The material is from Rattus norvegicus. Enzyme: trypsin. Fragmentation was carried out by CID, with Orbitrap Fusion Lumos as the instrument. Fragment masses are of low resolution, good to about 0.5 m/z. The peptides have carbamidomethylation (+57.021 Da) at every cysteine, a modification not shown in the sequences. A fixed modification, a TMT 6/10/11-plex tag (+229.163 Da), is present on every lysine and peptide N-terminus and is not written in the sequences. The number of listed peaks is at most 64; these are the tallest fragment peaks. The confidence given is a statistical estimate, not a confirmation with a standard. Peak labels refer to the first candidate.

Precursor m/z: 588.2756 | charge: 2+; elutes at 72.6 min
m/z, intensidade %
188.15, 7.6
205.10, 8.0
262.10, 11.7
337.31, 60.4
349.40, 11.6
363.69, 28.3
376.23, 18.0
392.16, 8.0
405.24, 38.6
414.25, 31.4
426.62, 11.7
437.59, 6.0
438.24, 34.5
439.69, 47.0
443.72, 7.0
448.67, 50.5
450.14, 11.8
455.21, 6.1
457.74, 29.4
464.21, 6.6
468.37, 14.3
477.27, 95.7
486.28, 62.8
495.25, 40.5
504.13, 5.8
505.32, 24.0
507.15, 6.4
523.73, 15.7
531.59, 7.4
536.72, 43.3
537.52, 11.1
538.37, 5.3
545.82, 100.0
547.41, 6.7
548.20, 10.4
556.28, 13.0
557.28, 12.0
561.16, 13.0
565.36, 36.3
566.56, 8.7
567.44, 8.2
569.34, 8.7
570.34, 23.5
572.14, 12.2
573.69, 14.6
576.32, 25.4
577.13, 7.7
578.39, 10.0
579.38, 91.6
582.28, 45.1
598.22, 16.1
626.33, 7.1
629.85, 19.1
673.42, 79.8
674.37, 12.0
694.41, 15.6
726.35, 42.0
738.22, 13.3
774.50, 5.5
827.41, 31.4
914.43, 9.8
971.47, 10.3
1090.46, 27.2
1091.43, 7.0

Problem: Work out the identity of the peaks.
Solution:
205.10  y1 +W
262.10  y2 +G
450.14  y4 +TS
578.39  y5 +Q
738.22  y6 +C
438.24  b2 +AH
598.22  b3 +C
726.35  b4 +Q
363.69  b4++
827.41  b5 +T
414.25  b5++
914.43  b6 +S
457.74  b6++
971.47  b7 +G
486.28  b7++
188.15  y1-NH3
561.16  y5-NH3
570.34  a3
579.38  precursor-H2O++

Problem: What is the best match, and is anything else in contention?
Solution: AHCQTSGW
Assignment confidence: 99%